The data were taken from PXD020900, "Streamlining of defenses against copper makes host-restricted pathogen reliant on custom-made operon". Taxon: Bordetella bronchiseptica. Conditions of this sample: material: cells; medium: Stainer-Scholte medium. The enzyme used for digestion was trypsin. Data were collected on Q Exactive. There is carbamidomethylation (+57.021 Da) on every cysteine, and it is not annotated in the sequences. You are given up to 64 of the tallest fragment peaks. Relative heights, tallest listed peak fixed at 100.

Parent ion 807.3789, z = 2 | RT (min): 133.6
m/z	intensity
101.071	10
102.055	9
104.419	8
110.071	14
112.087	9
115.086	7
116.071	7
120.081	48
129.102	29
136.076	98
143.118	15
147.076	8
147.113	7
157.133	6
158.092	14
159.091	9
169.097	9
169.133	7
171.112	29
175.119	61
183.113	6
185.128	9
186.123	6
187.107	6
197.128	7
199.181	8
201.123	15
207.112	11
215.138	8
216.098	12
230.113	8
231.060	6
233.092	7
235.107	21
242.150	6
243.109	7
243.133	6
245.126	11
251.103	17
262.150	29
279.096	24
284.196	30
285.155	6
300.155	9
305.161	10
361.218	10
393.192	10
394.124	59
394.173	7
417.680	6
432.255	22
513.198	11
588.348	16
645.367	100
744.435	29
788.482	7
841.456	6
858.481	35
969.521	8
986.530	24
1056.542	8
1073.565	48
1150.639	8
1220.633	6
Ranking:
  YDDFSQNVGGVAVSR 0.99
Modifications: none; Chemical formula: C69H104N20O25; Precursor error: -3.0 ppm; Cleavages seen: 12 of 14; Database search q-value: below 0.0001; Protein: TonB-dependent siderophore receptor (L490_1055, A0ABR4RBL9); Position in protein: 615-629; Organism: Bordetella bronchiseptica; Order not shown by the fragments: Y1-D2, G10-V11
Annotated peaks:
Imm-Q	101.071
Imm-R-NH3	112.087
Imm-F	120.081
Imm-Y	136.076
internal-VA-CO	143.118
y1-NH3	158.092
internal-VS-H2O	169.097
internal-VA	171.112
y1	175.119
internal-VS	187.107
internal-FS-CO	207.112
internal-SQ	216.098
internal-DD	231.060
internal-FS	235.107
internal-QN	243.109
y2-NH3	245.126
a2	251.103
y2	262.150
b2	279.096
internal-GGVA	285.155
y3	361.218
b3	394.124
y4	432.255
y6	588.348
y7	645.367
y8	744.435
y9-NH3	841.456
y9	858.481
y10	986.530
y11-NH3	1056.542
y11	1073.565
y12	1220.633